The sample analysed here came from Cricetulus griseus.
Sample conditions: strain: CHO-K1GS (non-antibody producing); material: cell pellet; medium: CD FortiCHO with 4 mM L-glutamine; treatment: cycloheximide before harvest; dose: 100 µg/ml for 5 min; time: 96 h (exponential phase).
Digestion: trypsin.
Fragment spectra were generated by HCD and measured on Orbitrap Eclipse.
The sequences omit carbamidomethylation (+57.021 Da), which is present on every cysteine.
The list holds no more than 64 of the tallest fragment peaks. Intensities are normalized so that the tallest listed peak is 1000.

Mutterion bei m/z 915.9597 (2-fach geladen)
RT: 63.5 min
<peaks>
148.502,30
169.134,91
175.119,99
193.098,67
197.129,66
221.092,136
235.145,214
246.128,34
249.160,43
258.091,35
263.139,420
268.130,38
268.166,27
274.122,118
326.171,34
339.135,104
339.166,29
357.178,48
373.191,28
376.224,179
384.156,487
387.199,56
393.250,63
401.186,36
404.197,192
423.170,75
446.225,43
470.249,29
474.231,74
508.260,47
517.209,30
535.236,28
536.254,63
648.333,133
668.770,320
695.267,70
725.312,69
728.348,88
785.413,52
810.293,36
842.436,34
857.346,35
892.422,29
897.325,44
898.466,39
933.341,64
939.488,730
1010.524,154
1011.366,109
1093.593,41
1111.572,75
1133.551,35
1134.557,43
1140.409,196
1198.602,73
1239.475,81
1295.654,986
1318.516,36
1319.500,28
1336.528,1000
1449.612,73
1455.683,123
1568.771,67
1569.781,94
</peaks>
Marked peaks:
* 175.119 = y1+
* 387.199 = y3+
* 474.231 = y4+
* 785.413 = y7+
* 842.436 = y8+
* 939.488 = y9+
* 470.249 = y9++
* 1010.524 = y10+
* 1111.572 = y11+
* 1198.602 = y12+
* 1295.654 = y13+
* 648.333 = y13++
* 1455.683 = y14+
* 728.348 = y14++
* 1568.771 = y15+
* 263.139 = b2+
* 376.224 = b3+
* 536.254 = b4+
* 892.422 = b8+
* 235.145 = a2+
* 508.260 = a4+
* 246.128 = int LC-CO
* 258.091 = int CP
* 274.122 = int LC
* 357.178 = int PSTA
* 373.191 = int VLC
* 1569.781 = y15+ 13C
Sequences that fit:
1) YVLCPSTAPGPTLSPDR, 99%
Molecular formula: C80H127N21O26S; Precursor error: +3.6 ppm; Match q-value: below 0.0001; Residues whose order the peaks leave open: Y1-V2, P11-L13, P15-D16
Looks chimeric with: GYYLPVENSDCMPCK [z=2] - b2+ 221.092, b3+ 384.156, y3+ 404.197, y4+ 535.236, y5+ 695.267, y6+ 810.293, y7+ 897.325, y8+ 1011.366, y9+ 1140.409, y10+ 1239.475, y11+ 1336.528, y12+ 1449.612